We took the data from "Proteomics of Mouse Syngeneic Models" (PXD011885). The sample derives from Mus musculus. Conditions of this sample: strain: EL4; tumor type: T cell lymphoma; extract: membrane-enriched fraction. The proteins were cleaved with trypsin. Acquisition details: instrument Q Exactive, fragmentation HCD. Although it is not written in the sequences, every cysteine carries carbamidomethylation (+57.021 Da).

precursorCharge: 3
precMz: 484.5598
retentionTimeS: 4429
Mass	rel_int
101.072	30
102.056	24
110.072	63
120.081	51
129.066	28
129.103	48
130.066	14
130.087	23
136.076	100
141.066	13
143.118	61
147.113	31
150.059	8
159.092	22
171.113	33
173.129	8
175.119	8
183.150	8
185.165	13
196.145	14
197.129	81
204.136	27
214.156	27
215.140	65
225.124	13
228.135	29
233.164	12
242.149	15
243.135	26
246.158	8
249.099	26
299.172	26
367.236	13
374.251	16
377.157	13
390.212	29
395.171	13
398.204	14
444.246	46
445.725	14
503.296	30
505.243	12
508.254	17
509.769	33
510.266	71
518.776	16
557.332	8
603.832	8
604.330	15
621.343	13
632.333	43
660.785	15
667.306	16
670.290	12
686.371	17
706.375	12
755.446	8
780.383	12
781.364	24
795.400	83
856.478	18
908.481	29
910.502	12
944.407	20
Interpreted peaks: 147.113 = y1 +K, 204.136 = y2 +G, 390.212 = y3 +W, 505.243 = y4 +D, 781.364 = y6 +FE, 944.407 = y7 +Y, 243.135 = b2 +IE, 508.254 = b4 +QH, 129.103 = y1-H2O, 130.087 = y1-NH3, 660.785 = y10-H2O^2, 225.124 = b2-H2O, 215.140 = a2, 377.157 = int EQH-H2O, 395.171 = int EQH, 101.072 = imm(Q), 102.056 = imm(E), 110.072 = imm(H), 120.081 = imm(F), 136.076 = imm(Y), 159.092 = imm(W)
Putative peptide: IEQHYFEDWGK 99%
PTMs: none; Theoretical neutral mass: 1450.6517 Da; Share of listed intensity explained: 40%; Backbone bonds with an ion: 7 of 10; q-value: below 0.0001; Taxon: Mus musculus; Neutral mass: 1450.658 Da; Order not fixed by the main ion series: I1-E2, Q3-H4, F6-E7